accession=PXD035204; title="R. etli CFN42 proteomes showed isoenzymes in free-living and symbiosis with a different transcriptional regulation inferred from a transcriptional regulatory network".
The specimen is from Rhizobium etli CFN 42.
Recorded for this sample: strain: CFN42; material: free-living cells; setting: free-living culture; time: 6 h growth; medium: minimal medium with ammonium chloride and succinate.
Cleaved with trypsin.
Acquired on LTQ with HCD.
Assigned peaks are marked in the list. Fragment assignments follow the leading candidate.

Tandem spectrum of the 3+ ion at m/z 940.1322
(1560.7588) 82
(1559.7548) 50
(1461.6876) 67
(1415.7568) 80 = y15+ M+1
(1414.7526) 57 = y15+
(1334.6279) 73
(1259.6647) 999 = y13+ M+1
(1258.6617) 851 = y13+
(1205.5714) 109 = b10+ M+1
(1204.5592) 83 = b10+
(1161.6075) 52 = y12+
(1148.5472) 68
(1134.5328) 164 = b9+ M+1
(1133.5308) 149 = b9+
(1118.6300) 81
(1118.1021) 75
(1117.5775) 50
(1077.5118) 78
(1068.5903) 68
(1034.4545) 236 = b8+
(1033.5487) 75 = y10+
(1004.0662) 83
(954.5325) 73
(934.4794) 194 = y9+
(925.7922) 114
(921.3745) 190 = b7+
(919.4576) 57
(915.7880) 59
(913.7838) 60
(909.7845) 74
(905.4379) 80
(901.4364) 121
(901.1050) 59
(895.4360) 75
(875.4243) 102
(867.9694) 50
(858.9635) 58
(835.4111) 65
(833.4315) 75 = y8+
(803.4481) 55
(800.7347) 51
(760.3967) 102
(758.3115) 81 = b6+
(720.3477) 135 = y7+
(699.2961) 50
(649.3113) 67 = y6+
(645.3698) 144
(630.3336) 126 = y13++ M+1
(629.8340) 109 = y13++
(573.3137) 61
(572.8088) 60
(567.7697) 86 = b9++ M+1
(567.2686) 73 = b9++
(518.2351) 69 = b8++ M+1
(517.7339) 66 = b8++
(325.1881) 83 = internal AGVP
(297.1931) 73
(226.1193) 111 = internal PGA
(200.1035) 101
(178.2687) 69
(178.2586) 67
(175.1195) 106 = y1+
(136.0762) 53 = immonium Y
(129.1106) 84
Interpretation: YHEQEAYIVAQ[Deamidated]AGVPGAVTIATNMAGR
Probability: 90%
Also possible: YHEQEAYIVAQAGVPGAVTIATNMAGR as its M+1 isotope 5%
A deamidated peptide is hard to tell from a heavier isotope of the unmodified one.
PTMs: deamidation on Q11
Molecular formula: C123H192N34O40S
Calculated monoisotopic mass: 2817.3756 Da
Error: -0.3 ppm
Protein: Protein translocase subunit SecA (secA, Q2K3R7)
Location: 473-499
Protein's organism: Rhizobium etli